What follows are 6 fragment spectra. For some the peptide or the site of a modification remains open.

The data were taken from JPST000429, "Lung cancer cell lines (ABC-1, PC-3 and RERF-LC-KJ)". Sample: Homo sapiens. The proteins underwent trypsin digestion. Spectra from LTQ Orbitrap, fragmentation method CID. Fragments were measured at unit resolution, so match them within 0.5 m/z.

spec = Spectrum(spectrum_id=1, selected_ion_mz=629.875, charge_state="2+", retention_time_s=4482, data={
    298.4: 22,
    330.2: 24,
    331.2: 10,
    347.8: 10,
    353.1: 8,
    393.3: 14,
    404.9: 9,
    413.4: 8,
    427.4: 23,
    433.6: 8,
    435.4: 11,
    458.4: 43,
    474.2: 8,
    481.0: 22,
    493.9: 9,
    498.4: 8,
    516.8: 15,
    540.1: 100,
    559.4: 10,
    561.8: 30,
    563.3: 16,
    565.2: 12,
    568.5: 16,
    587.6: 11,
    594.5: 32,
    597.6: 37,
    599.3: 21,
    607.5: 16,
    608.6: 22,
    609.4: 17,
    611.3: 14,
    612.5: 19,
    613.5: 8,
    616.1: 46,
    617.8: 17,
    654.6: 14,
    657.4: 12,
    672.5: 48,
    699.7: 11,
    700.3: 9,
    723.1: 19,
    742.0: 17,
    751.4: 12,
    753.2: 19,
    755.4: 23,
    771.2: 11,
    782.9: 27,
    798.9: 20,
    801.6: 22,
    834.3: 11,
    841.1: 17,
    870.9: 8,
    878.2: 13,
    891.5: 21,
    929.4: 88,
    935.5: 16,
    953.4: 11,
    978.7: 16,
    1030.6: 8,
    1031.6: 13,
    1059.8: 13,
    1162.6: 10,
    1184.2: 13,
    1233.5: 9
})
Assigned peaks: 330.2 y3 +PDV, 458.4 y4 +K, 559.4 y5 +T, 672.5 y6 +I, 1031.6 y9 +LFV, 801.6 b7
ID: NILFVITKPDV
Confidence in the match: firm, 98%
Molecular formula: C60H99N13O16

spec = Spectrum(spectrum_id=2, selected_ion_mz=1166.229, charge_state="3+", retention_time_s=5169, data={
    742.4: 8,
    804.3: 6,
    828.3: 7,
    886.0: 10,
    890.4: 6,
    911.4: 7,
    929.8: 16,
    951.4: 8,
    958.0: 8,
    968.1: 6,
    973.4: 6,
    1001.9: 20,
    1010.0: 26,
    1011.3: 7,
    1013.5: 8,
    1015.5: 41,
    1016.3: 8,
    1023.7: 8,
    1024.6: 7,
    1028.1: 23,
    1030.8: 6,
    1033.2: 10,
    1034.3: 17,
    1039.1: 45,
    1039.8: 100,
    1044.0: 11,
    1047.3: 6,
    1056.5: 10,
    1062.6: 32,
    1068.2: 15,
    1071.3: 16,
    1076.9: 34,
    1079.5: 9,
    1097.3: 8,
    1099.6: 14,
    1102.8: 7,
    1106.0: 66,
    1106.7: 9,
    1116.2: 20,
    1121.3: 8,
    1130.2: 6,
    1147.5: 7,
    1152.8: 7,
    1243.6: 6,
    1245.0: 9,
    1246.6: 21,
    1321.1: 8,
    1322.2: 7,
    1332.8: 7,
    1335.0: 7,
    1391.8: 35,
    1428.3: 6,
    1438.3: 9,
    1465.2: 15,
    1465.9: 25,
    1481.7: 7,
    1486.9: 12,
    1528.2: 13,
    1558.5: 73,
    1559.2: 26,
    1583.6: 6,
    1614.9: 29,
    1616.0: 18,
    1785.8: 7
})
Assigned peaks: 1321.1 y24 2+, 1528.2 y28 2+, 1335.0 b25 2+, 1391.8 b26 2+ +I, 1465.2 b27 2+ +F, 1015.5 b28 3+ +D, 1558.5 b29 2+ +A, 1076.9 b30 3+ +I, 1106.0 b31 3+ +S, 973.4 y18-H2O 2+, 929.8 b18-H2O 2+ or b18-NH3 2+, 1614.9 b30 2+ or b15-H2O
ID: AQELDALDNSHPIEVSVGHPSEVDEIFDAISY
Confidence in the match: fair, 70%

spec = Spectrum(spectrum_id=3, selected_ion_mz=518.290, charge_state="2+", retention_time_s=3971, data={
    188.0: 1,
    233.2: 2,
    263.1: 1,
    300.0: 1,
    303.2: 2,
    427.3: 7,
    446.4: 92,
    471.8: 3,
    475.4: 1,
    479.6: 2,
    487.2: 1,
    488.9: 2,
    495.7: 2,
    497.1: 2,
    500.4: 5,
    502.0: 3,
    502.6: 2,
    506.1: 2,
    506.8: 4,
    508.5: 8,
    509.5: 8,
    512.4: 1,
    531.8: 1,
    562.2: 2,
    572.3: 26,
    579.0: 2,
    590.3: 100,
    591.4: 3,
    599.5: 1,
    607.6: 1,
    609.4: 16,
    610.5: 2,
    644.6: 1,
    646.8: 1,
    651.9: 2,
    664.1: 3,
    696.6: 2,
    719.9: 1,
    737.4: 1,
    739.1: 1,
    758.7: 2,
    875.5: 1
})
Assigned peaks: 446.4 y5, 609.4 y6 +Y, 427.3 b4, 590.3 b5 +Y, 758.7 b7 +PA, 572.3 b5-H2O, 509.5 precursor-H2O 2+, 610.5 y6 isotope
ID: LSILYPATTG
Confidence in the match: tentative, 60%

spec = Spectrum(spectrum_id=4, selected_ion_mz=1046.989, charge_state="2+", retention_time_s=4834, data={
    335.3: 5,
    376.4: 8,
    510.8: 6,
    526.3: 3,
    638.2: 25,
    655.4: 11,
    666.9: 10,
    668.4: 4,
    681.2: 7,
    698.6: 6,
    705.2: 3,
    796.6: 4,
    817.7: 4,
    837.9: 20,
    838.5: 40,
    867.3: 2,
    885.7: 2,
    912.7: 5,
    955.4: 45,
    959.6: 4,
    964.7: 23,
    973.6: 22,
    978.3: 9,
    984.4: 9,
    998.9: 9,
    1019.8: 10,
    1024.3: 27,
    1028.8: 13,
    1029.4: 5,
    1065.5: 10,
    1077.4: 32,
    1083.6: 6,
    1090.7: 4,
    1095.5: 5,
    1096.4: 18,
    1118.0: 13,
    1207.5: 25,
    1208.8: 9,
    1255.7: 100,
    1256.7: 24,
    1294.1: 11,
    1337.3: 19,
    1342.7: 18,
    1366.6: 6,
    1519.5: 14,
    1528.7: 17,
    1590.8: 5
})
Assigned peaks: 838.5 y8, 1095.5 y10 +AW, 1255.7 b11, 1342.7 b12 +S, 1528.7 b14 +AD, 1256.7 b11 isotope
ID: AEPPQC[+71.0371]TSLAWSADGQTLF
Confidence in the match: good, 90%
Protein match: Small ribosomal subunit protein RACK1 (RACK1, P63244)
Species: Homo sapiens

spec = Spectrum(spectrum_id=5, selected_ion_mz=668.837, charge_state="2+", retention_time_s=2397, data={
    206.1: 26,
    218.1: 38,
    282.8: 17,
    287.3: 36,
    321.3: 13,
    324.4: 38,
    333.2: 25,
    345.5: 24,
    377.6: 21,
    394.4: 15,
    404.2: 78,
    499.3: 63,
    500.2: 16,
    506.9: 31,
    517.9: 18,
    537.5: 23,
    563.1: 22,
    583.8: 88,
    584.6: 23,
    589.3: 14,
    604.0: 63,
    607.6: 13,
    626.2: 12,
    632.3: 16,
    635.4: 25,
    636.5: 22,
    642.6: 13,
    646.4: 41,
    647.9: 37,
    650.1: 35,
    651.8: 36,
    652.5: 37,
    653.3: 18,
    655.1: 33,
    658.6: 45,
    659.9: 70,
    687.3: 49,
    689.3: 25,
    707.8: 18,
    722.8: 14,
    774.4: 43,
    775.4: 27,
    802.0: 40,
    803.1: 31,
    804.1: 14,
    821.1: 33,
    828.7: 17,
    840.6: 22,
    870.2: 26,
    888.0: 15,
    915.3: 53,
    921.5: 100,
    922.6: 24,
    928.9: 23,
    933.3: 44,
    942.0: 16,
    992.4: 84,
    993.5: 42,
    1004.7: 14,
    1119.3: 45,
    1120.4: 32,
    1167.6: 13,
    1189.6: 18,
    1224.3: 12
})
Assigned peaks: 218.1 y2 +AK, 333.2 y3 +D, 404.2 y4 +A, 687.3 y7 +GLI, 774.4 y8 +S, 921.5 y9 +M[+15.9949], 992.4 y10 +A, 583.8 y11 2+ +C[+71.0371], 563.1 b5, 650.1 b6 +S, 933.3 b9 +GLI, 1119.3 b11 +AD, 689.3 b7-H2O, 659.9 precursor-H2O 2+, 775.4 y8 isotope, 922.6 y9 isotope, 993.5 y10 isotope, 1120.4 b11 isotope
ID: IGC[+71.0371]AM[+15.9949]SGLIADAK
Confidence in the match: good, 90%
Protein match: Proteasome subunit alpha type-5 (PSMA5, P28066)
Species: Homo sapiens

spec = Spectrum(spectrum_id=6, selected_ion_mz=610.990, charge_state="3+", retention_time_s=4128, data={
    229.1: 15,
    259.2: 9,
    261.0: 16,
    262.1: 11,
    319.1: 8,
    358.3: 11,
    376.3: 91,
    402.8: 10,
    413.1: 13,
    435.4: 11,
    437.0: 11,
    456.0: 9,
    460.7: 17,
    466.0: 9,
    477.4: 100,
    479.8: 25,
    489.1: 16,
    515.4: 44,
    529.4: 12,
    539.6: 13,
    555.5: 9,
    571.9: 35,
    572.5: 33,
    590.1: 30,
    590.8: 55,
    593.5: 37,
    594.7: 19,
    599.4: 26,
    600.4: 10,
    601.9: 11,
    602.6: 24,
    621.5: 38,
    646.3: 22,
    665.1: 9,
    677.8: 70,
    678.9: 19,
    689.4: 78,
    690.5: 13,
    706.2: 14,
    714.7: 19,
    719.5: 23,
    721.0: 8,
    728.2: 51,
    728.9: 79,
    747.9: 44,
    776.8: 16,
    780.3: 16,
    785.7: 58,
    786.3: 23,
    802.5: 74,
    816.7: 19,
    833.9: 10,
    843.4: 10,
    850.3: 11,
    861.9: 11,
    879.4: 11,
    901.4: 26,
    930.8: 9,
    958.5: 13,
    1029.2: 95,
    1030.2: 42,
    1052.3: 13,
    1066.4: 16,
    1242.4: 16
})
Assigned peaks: 590.1 y5, 689.4 y6 +V, 802.5 y7 +L, 602.6 y10 2+ +C[+71.0371]RA, 958.5 b8, 479.8 b8 2+, 571.9 b10 2+ +AL, 621.5 b11 2+ +V, 665.1 b12 2+ +S, 690.5 y6 isotope
ID: MASPQLC[+71.0371]RALVSAQWV
Confidence in the match: tentative, 55%